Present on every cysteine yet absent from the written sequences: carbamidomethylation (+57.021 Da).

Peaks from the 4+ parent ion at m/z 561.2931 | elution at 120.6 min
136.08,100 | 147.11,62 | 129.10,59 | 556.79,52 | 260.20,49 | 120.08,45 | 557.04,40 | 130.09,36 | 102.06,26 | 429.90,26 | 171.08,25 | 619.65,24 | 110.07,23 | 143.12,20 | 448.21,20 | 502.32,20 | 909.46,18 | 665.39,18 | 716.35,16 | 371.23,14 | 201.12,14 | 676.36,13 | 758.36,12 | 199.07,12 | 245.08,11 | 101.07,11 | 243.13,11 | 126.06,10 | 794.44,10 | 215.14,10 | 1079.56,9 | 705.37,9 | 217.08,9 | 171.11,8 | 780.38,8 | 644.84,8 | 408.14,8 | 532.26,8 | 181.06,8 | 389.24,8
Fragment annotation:
- a1, 101.07
- E immonium, 102.06
- y1-H2O, 129.10
- y1-NH3, 130.09
- Y immonium, 136.08
- GL-CO internal, 143.12
- y1, 147.11
- GL internal, 171.11
- b2-NH3, 199.07
- LE-CO internal, 215.14
- DE-CO internal, 217.08
- LE internal, 243.13
- DE internal, 245.08
- y2, 260.20
- y3-H2O, 371.23
- y3, 389.24
- DEY internal, 408.14
- y4, 502.32
- precursor-H2O^4, 556.79
- precursor-NH3^4, 557.04
- y16^3, 619.65
- y5, 665.39
- y18^3, 676.36
- y19^3, 705.37
- b14-NH3^2, 716.35
- b15-H2O^2, 780.38
- y6, 794.44
- y7, 909.46
Peptide candidates:
1) QSGLGREGSKYGIDEYLELK: very high
Mods: none
Formula: C98H156N26O34
Organism: Homo sapiens

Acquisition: The biological material was derived from Homo sapiens. Experimental condition: method: Q Exactive, LC-MS/MS. Proteins were cut into peptides with trypsin. The technique used to fragment the peptides was HCD.